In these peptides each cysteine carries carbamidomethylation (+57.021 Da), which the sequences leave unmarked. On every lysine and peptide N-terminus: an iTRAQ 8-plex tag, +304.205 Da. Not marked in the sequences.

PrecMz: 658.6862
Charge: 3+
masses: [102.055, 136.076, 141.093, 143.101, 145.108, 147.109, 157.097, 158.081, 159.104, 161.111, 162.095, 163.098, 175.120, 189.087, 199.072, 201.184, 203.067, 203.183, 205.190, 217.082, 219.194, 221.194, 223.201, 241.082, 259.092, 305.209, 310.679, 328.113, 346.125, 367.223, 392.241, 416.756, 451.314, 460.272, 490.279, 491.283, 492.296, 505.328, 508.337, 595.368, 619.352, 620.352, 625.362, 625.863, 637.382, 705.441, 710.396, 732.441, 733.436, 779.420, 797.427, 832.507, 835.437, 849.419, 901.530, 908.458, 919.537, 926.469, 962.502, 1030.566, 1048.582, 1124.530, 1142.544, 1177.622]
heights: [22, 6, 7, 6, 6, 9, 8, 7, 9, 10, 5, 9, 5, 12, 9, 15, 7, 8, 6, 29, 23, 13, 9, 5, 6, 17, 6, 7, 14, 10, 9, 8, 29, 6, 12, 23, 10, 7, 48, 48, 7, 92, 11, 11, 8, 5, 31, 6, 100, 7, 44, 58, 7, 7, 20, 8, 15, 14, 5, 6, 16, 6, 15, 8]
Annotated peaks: b4 733.436, b3 620.352, b5 832.507, y2 508.337, y3 595.368, y5 797.427, y4 710.396, int SE 217.082, y1 451.314, imm. E 102.055, b6-H2O 901.530, intact tag 305.209, b7 1048.582, y8 1142.544, b6 919.537, y6 926.469, int SEE 346.125, int SE-CO 189.087, int SE-H2O 199.072, b1 392.241, y6-H2O 908.458, b8 1177.622, int SD 203.067, y5-H2O 779.420, b2 505.328, int SEE-H2O 328.113, int EE 259.092, y8-H2O 1124.530, b7-H2O 1030.566, a4 705.441, int EE-H2O 241.082
Sequences that fit:
* SLDLVSEESDSGK 99%
Modifications: only the fixed ones
Precursor error: -2.4 ppm
Backbone bonds with an ion: 12 of 12
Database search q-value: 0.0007
Species: Phaeodactylum tricornutum
Stretches of unproven order: none

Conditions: The biological source of the sample is Phaeodactylum tricornutum. Sample details: material: cells. The protease here was trypsin. These spectra were measured on LTQ Orbitrap Velos.